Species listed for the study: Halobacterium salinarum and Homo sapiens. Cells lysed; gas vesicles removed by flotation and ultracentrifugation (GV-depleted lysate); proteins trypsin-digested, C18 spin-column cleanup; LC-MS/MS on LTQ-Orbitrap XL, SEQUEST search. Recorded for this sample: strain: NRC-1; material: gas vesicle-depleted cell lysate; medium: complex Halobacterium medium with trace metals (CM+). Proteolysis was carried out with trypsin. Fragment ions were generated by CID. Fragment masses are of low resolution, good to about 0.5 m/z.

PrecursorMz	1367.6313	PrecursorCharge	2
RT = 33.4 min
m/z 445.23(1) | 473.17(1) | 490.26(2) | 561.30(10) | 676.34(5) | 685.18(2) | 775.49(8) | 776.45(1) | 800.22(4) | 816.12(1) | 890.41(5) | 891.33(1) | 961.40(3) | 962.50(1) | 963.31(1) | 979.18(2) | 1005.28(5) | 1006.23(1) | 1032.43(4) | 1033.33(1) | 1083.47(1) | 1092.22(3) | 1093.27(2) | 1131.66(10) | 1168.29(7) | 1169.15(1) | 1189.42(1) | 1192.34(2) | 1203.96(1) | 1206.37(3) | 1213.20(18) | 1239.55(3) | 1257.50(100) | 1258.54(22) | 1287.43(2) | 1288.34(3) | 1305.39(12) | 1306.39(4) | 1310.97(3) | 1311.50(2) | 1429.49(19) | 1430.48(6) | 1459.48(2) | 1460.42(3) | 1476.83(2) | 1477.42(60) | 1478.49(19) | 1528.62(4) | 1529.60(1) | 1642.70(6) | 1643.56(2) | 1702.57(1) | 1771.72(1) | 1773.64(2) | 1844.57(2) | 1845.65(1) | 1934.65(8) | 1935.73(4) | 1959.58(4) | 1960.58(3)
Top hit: IPVYPDDYENVGDPQAADVDASLDR, probability 0.99
Error: +2.7 ppm | Source protein: Arginine--tRNA ligase (argS, Q9HHN2) | Residues: 320-344 | Observed mass: 2733.248 Da | Specificity: one end was not made by the enzyme
Ions assigned: 1257.50: y12, 1477.42: b13, 1258.54: y12 13C, 1429.49: y14, 1478.49: b13 13C, 1213.20: y22 2+, 1305.39: b11, 1131.66: y21 2+, 561.30: y5, 1934.65: y18, 775.49: y7, 1430.48: y14 13C, 1642.70: y16, 676.34: y6, 890.41: y8, 1032.43: y10, 1935.73: y18 13C, 800.22: b7, 1959.58: b18, 1306.39: b11 13C, 1528.62: y15, 1960.58: b18 13C, 1092.22: b9, 1310.97: y24 2+, 961.40: y9, 1239.55: y12-H2O, 1206.37: b10, 1288.34: b11-NH3, 1460.42: b13-NH3, 1459.48: b13-H2O, 1093.27: b9 13C, 1287.43: b11-H2O, 1643.56: y16 13C, 1773.64: b16, 1189.42: b10-NH3, 776.45: y7 13C, 1033.33: y10 13C, 962.50: y9 13C, 1529.60: y15 13C, 891.33: y8 13C